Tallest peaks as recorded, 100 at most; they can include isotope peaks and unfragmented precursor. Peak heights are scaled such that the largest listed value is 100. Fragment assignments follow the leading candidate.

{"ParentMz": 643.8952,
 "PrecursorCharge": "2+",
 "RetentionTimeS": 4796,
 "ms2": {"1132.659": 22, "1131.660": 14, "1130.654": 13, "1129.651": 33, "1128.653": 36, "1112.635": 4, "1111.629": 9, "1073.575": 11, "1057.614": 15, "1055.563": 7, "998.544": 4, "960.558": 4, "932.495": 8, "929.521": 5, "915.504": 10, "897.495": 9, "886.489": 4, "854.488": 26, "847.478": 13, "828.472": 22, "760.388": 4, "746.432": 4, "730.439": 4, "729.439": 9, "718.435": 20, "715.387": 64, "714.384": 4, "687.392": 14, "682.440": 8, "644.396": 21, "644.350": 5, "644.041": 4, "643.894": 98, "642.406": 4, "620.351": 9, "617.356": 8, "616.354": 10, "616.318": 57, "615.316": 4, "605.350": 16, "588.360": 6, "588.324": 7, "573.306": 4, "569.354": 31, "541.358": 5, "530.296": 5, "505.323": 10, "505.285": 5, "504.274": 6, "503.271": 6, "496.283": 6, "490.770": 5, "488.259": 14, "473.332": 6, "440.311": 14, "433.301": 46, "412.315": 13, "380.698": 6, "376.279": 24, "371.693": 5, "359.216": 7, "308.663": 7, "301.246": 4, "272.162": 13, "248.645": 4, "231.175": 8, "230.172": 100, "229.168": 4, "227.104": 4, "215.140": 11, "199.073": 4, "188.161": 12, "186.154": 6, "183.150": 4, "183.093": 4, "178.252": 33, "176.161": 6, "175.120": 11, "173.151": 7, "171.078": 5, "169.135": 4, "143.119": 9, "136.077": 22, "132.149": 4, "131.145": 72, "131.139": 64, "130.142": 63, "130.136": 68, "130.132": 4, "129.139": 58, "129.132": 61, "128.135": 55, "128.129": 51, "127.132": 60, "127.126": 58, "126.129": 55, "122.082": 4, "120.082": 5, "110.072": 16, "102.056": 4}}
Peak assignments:
m/z 376.279: y1
m/z 433.301: y2
m/z 605.350: y4
m/z 718.435: y5
m/z 847.478: y6
m/z 960.558: y7
m/z 440.311: b2
m/z 569.354: b3
m/z 682.440: b4
m/z 854.488: b6
m/z 588.324: y4-17
m/z 412.315: a2
m/z 541.358: a3
m/z 643.894: prec^2
m/z 102.056: immonium E
m/z 230.172: tag ion
m/z 126.129: reporter ion
m/z 127.126: reporter ion
m/z 127.132: reporter ion
m/z 128.129: reporter ion
m/z 128.135: reporter ion
m/z 129.132: reporter ion
m/z 129.139: reporter ion
m/z 130.132: reporter ion
m/z 130.136: reporter ion
m/z 130.142: reporter ion
m/z 131.139: reporter ion
m/z 131.145: reporter ion
m/z 132.149: reporter ion iso1
m/z 231.175: tag ion iso1
m/z 644.396: prec^2 iso1
Assignment: [+229.1629]-PIEIGDGK[+229.1629] [0.99]
Modified residues: a TMT 6/10/11-plex tag on the N-terminus and a TMT 6/10/11-plex tag on K8
Calculated mass: 1285.7647 Da
Backbone bonds with an ion: 6 of 7
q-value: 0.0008
Protein match: GCN5-related N-acetyltransferase (Dhaf_1377, B8G2B5)
Location: 7-14
Measured neutral mass: 1285.776 Da
Stretches of unproven order: G5-D6

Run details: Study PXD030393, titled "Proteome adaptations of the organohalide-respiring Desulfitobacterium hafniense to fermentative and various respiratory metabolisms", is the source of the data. The biological source of the sample is Desulfitobacterium hafniense DCB-2. The sample: strain: DCB-2; material: cells; extract: OFF-Gel peptide fraction; fraction: 02. Digestion protease: trypsin. Fragmentation: HCD; instrument: Orbitrap Fusion Lumos.